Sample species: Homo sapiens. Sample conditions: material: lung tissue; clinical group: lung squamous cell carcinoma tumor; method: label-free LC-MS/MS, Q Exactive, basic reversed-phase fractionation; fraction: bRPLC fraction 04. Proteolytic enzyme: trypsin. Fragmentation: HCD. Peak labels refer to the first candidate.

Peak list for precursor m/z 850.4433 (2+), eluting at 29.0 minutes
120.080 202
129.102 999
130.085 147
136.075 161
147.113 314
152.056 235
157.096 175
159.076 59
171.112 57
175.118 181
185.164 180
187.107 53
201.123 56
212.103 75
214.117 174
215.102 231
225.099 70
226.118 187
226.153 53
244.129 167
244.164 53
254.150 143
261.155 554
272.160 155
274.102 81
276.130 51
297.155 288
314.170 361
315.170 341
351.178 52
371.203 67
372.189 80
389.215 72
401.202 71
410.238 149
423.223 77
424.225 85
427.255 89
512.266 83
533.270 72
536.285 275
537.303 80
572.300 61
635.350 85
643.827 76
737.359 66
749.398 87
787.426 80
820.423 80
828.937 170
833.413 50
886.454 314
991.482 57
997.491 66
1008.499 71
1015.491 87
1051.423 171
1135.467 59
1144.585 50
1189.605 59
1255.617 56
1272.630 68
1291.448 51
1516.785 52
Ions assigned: y1+ = 147.11, y2+ = 261.16, y3+ = 389.22, y4+ = 536.29, y5+ = 635.35, y6+ = 749.40, y7+ = 886.45, y8+ = 1015.49, y9++ = 572.30, y10+ = 1272.63, b1+ = 157.10, b2+ = 214.12, b3+ = 315.17, b9++ = 533.27, y1-NH3+ = 130.09, y2-NH3+ = 244.13, y3-H2O+ = 371.20, y3-NH3+ = 372.19, y8-H2O+ = 997.49, y10-NH3+ = 1255.62, b3-H2O+ = 297.16, b4-H2O+ = 410.24, a1+ = 129.10, internal GT = 159.08, internal GTL-H2O = 254.15, internal GTL = 272.16, internal HNV = 351.18, internal GTLE = 401.20, imm F = 120.08
Candidate sequences:
* (+43.01)-IGTLEKEHNVFQNK, 0.99
Mods: carbamylation on the N-terminus
Calculated monoisotopic mass: 1698.8689 Da
Intensity explained: 60%
Bonds covered: 13 of 13